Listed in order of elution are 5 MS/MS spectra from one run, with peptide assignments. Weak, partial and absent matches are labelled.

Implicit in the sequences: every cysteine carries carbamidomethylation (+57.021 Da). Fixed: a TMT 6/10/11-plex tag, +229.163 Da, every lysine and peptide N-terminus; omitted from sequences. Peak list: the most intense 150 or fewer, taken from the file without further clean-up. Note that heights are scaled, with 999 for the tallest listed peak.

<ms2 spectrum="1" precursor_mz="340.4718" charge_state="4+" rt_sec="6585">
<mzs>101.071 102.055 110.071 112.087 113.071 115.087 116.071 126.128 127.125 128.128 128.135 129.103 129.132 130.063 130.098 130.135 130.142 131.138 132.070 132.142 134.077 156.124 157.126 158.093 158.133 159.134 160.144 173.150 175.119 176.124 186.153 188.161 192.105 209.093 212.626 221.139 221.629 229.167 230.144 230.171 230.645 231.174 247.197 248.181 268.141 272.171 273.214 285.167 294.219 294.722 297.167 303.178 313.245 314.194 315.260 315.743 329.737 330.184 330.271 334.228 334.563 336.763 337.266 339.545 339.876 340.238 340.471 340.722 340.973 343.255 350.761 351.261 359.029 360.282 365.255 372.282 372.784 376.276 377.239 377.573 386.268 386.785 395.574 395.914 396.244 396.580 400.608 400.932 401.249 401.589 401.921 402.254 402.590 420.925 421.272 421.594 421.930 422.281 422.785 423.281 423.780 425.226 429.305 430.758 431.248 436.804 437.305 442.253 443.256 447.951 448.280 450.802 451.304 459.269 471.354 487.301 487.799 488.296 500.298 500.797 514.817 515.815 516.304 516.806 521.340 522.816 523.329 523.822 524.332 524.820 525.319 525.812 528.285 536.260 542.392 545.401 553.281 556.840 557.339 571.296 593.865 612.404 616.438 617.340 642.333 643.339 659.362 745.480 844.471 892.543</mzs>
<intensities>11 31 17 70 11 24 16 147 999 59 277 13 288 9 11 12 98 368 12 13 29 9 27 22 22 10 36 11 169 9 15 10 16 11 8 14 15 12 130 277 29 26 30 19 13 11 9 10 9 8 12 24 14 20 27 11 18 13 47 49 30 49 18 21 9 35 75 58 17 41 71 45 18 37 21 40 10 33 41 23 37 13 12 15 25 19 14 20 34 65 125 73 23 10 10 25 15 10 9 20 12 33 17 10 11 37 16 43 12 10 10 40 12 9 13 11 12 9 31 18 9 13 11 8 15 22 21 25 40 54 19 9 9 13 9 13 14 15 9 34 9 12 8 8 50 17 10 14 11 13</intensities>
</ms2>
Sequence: LKAEQRR (confidence 0.55)
Observed mass: 1357.858 Da
Peak labels:
m/z 101.071: imm. Q
m/z 102.055: imm. E
m/z 112.087: imm. R-NH3
m/z 126.128: tag reporter
m/z 127.125: tag reporter
m/z 128.128: tag reporter
m/z 128.135: tag reporter
m/z 129.132: tag reporter
m/z 130.135: tag reporter
m/z 130.142: tag reporter
m/z 131.138: tag reporter
m/z 132.142: tag reporter M+1
m/z 158.093: y1-NH3+
m/z 175.119: y1+
m/z 176.124: y1+ M+1
m/z 221.629: y3-NH3++
m/z 230.144: y3++
m/z 230.171: intact tag
m/z 230.645: y3++ M+1
m/z 231.174: intact tag M+1
m/z 314.194: y2-NH3+
m/z 315.260: a1+
m/z 330.184: y5++
m/z 340.471: precursor++++
m/z 340.722: precursor++++ M+1
m/z 340.973: precursor++++ M+2
m/z 343.255: b1+
m/z 350.761: b2++
m/z 351.261: b2++ M+1
m/z 442.253: y3-NH3+
m/z 443.256: y3-NH3+ M+1
m/z 450.802: b4++
m/z 451.304: b4++ M+1
m/z 500.298: y6-NH3++
m/z 500.797: y6-NH3++ M+1
m/z 571.296: y4-NH3+
m/z 642.333: y5-NH3+
m/z 643.339: y5-NH3+ M+1
m/z 659.362: y5+

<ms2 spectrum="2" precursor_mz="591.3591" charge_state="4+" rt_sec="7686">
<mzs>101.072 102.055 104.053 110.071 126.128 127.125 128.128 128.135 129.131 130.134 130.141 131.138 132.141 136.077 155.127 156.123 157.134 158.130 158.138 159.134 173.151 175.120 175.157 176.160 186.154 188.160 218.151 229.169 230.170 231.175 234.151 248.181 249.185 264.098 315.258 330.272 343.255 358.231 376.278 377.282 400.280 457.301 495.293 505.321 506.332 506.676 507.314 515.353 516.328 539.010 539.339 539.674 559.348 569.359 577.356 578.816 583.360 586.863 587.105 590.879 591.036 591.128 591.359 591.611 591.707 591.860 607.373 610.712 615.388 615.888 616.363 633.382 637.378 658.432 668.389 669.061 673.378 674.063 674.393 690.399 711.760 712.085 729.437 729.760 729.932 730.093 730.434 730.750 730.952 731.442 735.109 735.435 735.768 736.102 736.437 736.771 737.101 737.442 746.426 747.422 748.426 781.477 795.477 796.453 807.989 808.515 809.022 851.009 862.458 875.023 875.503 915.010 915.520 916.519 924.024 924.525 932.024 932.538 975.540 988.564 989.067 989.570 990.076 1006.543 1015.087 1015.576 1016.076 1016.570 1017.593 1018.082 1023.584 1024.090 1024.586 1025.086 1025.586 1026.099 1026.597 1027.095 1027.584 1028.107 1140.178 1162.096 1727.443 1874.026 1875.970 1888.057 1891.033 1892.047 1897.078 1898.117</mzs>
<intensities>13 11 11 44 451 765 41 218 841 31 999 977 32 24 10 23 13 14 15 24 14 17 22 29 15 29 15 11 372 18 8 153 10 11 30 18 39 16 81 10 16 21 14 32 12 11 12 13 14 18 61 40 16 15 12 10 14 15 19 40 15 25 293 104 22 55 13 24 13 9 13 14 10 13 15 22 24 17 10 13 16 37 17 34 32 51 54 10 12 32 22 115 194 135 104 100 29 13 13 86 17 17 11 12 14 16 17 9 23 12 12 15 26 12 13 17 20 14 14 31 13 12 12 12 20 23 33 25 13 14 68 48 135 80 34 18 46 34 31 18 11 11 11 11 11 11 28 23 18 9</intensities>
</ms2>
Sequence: INSEKKLDNQEK (confidence 0.99)
Calculated mass: 2361.4039 Da
Cleavages seen: 9 of 11
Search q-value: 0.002
Protein match: ATP-dependent DNA/RNA helicase DHX36 (Dhx36, Q8VHK9)
Organism: Mus musculus
Observed mass: 2361.407 Da
Peak labels:
m/z 101.072: imm. Q
m/z 102.055: imm. E
m/z 126.128: tag reporter
m/z 127.125: tag reporter
m/z 128.128: tag reporter
m/z 128.135: tag reporter
m/z 129.131: tag reporter
m/z 130.134: tag reporter
m/z 130.141: tag reporter
m/z 131.138: tag reporter
m/z 132.141: tag reporter M+1
m/z 230.170: intact tag
m/z 231.175: intact tag M+1
m/z 315.258: a1+
m/z 343.255: b1+
m/z 376.278: y1+
m/z 377.282: y1+ M+1
m/z 457.301: b2+
m/z 505.321: y2+
m/z 507.314: b5-NH3++
m/z 516.328: a3+
m/z 539.339: b8+++
m/z 539.674: b8+++ M+1
m/z 577.356: b9+++
m/z 586.863: precursor-H2O++++
m/z 587.105: precursor-NH3++++
m/z 591.359: precursor++++
m/z 591.611: precursor++++ M+1
m/z 591.860: precursor++++ M+2
m/z 616.363: y3-NH3+
m/z 633.382: y3+
m/z 673.378: b4+
m/z 674.063: y11+++
m/z 674.393: y11+++ M+1
m/z 747.422: y4+
m/z 748.426: y4+ M+1
m/z 808.515: b8++
m/z 809.022: b8++ M+1
m/z 862.458: y5+
m/z 975.540: y6+

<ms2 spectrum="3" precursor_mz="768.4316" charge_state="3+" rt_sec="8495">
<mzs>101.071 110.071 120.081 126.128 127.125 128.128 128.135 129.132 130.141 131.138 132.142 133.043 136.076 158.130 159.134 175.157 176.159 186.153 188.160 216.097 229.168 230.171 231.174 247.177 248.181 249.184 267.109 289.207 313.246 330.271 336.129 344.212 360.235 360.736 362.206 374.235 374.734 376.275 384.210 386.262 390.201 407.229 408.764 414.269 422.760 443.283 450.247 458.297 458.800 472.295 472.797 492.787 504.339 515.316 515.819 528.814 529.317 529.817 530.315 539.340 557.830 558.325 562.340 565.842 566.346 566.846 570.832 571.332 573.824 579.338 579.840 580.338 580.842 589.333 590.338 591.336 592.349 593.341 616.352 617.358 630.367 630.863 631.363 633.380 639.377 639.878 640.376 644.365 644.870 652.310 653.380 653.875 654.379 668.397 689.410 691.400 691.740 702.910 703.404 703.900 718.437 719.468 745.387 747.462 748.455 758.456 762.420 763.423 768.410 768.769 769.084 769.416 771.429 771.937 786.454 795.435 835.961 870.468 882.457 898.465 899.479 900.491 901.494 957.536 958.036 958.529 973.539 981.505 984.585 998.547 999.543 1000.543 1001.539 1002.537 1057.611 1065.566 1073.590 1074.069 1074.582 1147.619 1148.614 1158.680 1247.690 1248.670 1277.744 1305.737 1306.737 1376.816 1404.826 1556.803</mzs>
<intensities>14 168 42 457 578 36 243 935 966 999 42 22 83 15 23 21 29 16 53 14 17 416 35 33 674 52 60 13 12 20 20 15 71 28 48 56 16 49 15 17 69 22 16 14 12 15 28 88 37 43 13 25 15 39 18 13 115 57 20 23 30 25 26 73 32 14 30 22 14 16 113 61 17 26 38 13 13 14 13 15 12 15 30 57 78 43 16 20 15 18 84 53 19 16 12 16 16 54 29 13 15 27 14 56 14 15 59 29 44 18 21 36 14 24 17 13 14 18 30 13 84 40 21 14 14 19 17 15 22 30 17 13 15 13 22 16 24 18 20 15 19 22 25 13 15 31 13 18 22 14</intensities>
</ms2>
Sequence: unidentified
Observed mass: 2302.273 Da

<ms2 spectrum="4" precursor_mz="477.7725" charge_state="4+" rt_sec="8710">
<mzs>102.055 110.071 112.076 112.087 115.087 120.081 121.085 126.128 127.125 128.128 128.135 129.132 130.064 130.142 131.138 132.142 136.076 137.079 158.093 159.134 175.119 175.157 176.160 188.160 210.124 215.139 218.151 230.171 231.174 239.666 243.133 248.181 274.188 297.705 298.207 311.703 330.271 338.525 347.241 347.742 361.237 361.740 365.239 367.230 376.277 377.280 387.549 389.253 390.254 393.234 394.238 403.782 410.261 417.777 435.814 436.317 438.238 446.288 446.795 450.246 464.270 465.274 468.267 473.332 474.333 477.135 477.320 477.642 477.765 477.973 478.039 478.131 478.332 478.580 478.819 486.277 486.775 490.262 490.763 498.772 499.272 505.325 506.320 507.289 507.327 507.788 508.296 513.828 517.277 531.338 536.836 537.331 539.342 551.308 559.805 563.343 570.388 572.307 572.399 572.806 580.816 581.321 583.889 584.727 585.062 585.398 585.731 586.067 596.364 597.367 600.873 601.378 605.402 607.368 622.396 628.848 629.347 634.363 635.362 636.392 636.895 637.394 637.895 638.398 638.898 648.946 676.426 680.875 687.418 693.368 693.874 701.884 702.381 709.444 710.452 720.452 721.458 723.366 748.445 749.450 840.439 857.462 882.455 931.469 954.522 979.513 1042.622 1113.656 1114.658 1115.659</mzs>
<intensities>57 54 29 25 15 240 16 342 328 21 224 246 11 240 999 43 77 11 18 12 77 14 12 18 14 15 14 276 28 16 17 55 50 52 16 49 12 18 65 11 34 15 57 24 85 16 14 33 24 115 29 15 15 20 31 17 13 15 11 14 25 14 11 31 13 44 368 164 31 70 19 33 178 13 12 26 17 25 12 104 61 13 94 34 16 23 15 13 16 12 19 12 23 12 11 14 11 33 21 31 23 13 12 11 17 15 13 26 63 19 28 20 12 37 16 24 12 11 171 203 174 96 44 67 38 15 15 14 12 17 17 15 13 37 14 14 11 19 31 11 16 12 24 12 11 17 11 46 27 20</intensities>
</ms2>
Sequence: YIEIFPSRRNEVR (confidence 0.90)
Calculated mass: 1907.0580 Da
Cleavages seen: 8 of 12
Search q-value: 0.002
Protein match: G-rich sequence factor 1 (Grsf1, Q8C5Q4)
Organism: Mus musculus
Observed mass: 1907.061 Da
Peak labels:
m/z 102.055: imm. E
m/z 112.087: imm. R-NH3
m/z 120.081: imm. F
m/z 121.085: imm. F M+1
m/z 126.128: tag reporter
m/z 127.125: tag reporter
m/z 128.128: tag reporter
m/z 128.135: tag reporter
m/z 129.132: tag reporter
m/z 130.142: tag reporter
m/z 131.138: tag reporter
m/z 132.142: tag reporter M+1
m/z 136.076: imm. Y
m/z 137.079: imm. Y M+1
m/z 158.093: y1-NH3+
m/z 175.119: y1+
m/z 230.171: intact tag
m/z 231.174: intact tag M+1
m/z 274.188: y2+
m/z 338.525: y8+++
m/z 365.239: a1+
m/z 387.549: y9+++
m/z 393.234: b1+
m/z 394.238: b1+ M+1
m/z 450.246: y7-NH3++
m/z 498.772: y8-NH3++
m/z 499.272: y8-NH3++ M+1
m/z 506.320: b2+
m/z 507.289: y8++
m/z 507.327: b2+ M+1
m/z 507.788: y8++ M+1
m/z 517.277: y4+
m/z 572.307: y9-NH3++
m/z 572.806: y9-NH3++ M+1
m/z 580.816: y9++
m/z 581.321: y9++ M+1
m/z 607.368: a3+
m/z 628.848: y10-NH3++
m/z 629.347: y10-NH3++ M+1
m/z 635.362: b3+
m/z 693.368: y11-NH3++
m/z 693.874: y11-NH3++ M+1
m/z 701.884: y11++
m/z 702.381: y11++ M+1
m/z 720.452: a4+
m/z 721.458: a4+ M+1
m/z 748.445: b4+
m/z 749.450: b4+ M+1

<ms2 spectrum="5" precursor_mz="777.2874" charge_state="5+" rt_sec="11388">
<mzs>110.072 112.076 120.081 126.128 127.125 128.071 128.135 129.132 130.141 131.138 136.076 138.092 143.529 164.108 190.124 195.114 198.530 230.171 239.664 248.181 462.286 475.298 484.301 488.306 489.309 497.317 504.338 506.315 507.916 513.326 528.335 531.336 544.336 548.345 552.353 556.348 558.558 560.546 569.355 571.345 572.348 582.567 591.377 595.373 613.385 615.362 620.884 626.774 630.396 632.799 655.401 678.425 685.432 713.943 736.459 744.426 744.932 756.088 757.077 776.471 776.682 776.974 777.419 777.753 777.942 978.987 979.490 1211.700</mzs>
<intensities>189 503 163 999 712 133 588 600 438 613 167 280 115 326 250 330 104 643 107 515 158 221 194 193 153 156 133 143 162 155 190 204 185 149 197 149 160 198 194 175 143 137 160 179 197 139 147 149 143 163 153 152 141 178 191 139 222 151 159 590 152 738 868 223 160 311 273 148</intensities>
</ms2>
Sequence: no peptide assigned
Observed mass: 3881.401 Da

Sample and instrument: The sample originates from Mus musculus. Experimental condition: strain: C3H/10T1/2; material: cell lysate; extract: 4xS1m aptamer RNA pulldown, RNase A eluate. Enzyme used for proteolysis: trypsin. The instrument in this experiment was LTQ Orbitrap Elite; ions were fragmented by HCD.